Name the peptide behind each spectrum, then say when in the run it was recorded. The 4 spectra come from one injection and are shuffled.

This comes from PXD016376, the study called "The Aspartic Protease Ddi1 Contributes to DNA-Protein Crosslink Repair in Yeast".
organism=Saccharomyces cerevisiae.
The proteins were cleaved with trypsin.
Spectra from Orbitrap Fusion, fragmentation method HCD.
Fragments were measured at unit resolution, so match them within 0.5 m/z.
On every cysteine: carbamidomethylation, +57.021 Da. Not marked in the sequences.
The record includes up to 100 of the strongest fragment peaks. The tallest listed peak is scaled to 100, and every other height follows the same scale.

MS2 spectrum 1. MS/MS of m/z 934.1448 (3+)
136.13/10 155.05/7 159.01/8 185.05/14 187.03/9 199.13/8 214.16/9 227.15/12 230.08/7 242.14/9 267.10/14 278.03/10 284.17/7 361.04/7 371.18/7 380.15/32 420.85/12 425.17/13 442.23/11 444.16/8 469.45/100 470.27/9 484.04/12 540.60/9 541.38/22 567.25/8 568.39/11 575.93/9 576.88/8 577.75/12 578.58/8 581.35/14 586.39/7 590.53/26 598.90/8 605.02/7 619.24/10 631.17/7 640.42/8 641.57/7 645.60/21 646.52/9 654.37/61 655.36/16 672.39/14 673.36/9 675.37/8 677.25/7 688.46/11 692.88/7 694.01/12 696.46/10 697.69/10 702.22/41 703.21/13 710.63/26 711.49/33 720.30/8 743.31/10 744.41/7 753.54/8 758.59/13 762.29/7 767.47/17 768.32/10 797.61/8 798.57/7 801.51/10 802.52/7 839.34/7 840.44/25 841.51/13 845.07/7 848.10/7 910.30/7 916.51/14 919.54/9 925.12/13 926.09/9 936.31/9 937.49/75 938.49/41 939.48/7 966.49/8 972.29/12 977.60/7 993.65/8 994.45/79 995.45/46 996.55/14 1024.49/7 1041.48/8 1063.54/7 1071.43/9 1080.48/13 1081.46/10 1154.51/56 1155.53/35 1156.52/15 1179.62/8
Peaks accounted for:
- y1, 185.05
- b2, 267.10
- y2, 284.17
- y3, 371.18
- b3, 380.15
- y8^2, 420.85
- y4-NH3, 425.17
- y4, 442.23
- y9^2, 469.45
- y5, 541.38
- y11^2, 577.75
- b11^2, 590.53
- b6, 619.24
- b12^2 or y6-H2O, 654.37
- y6, 672.39
- b7, 720.30
- y7, 743.31
- b14^2, 767.47
- y8, 840.44
- y8 iso1, 841.51
- y9, 937.49
- y9 iso1, 938.49
- y10, 994.45
- y10 iso1, 995.45
- y19^2, 1041.48
- b10, 1080.48
- b10 iso1, 1081.46
- y11, 1154.51
- y11 iso1, 1155.53
Candidate: EHLPAATMDNVQILICGPPAMVASVR(+10.01)
Reliability: 0.99
tR = 65.3 min

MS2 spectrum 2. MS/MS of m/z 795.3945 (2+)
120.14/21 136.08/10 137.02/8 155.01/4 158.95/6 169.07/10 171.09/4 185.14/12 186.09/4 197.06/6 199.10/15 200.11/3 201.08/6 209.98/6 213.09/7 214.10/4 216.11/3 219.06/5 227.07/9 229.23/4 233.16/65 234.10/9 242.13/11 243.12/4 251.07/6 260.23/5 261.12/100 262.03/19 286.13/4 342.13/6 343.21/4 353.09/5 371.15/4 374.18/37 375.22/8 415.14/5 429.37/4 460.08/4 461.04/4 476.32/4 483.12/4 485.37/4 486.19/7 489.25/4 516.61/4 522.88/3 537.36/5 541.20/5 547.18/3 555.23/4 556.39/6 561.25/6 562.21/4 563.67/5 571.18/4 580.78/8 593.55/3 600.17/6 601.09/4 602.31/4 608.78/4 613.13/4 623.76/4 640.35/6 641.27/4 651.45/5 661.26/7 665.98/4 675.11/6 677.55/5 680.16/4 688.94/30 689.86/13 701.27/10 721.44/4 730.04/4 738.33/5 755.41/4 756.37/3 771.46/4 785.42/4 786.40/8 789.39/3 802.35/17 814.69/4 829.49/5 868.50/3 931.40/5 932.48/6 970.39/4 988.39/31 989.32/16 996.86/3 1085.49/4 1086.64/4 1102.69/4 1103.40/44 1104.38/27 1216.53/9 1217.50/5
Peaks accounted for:
- imm F, 120.14
- y1, 155.01
- a2, 233.16
- y2, 242.13
- b2, 261.12
- y3, 371.15
- b3, 374.18
- b3 iso1, 375.22
- y4, 486.19
- y5, 600.17
- y6, 701.27
- parent-H2O^2, 786.40
- y7, 802.35
- y8, 931.40
- y9-H2O, 970.39
- y9, 988.39
- y9 iso1, 989.32
- y10-H2O, 1085.49
- y10, 1103.40
- y10 iso1, 1104.38
- y11, 1216.53
- y11 iso1, 1217.50
Candidate: LFIIDGETTNDESK(+8.01)
Reliability: 0.99
tR = 49.4 min

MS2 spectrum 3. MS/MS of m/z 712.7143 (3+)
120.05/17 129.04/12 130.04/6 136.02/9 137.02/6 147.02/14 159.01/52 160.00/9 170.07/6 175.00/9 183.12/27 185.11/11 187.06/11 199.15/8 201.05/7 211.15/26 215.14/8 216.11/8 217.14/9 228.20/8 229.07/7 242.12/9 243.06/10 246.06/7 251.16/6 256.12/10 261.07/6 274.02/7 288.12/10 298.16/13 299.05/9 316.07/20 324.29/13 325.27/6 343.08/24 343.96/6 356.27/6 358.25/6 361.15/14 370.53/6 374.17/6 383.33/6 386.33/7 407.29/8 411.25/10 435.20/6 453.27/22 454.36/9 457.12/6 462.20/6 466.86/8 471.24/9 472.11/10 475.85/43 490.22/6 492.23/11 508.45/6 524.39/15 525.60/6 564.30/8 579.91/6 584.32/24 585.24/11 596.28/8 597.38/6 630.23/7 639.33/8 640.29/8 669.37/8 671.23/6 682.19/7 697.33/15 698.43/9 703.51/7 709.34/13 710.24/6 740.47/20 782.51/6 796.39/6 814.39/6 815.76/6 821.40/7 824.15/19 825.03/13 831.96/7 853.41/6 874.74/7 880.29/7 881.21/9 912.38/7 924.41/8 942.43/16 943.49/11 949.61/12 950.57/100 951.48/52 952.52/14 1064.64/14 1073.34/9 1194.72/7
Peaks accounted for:
- imm F, 120.05
- a2, 147.02
- imm W, 159.01
- b2, 175.00
- y2, 242.12
- b3-H2O, 343.08
- b3, 361.15
- y8^2, 475.85
- b4, 490.22
- y4, 492.23
- y5, 639.33
- y6, 740.47
- y14^2, 824.15
- y7, 853.41
- b8-H2O, 924.41
- b8, 942.43
- b8 iso1, 943.49
- y8, 950.57
- y8 iso1, 951.48
- b9, 1073.34
- y10, 1194.72
Candidate: SSWEPLLEMIPITFHLSK(+8.01)
Reliability: 0.99
tR = 74.8 min

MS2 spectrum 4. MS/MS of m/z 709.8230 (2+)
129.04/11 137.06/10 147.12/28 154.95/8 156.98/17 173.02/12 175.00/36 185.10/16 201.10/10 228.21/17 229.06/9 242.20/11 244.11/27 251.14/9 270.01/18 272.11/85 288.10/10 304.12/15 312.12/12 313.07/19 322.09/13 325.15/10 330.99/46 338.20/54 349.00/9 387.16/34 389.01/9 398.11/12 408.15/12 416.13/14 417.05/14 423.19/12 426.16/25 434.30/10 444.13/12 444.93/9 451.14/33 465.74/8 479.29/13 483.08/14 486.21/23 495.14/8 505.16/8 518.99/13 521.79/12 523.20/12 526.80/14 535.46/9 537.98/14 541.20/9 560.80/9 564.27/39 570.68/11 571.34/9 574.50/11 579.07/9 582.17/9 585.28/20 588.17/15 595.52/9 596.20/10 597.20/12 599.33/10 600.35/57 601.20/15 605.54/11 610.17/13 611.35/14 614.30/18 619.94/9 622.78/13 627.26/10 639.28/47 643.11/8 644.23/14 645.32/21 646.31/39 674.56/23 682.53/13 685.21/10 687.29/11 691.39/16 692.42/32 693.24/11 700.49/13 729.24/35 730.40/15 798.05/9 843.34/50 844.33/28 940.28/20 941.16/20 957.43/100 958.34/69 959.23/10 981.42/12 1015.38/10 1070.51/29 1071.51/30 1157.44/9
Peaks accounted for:
- a2, 147.12
- b2-H2O, 156.98
- b2, 175.00
- y1, 185.10
- b3-H2O, 244.11
- y2, 272.11
- b4-H2O, 330.99
- b4, 349.00
- y3, 387.16
- b5-H2O, 444.13
- y8^2, 479.29
- y4, 486.21
- y5, 600.35
- y5 iso1, 601.20
- y11^2, 622.78
- y6, 729.24
- y6 iso1, 730.40
- y7, 843.34
- y7 iso1, 844.33
- y8, 957.43
- y8 iso1, 958.34
- b10-NH3, 1015.38
- y9, 1070.51
- y10, 1157.44
Candidate: SSSSLNNENVDSR(+10.01)
Reliability: 0.99
tR = 18.9 min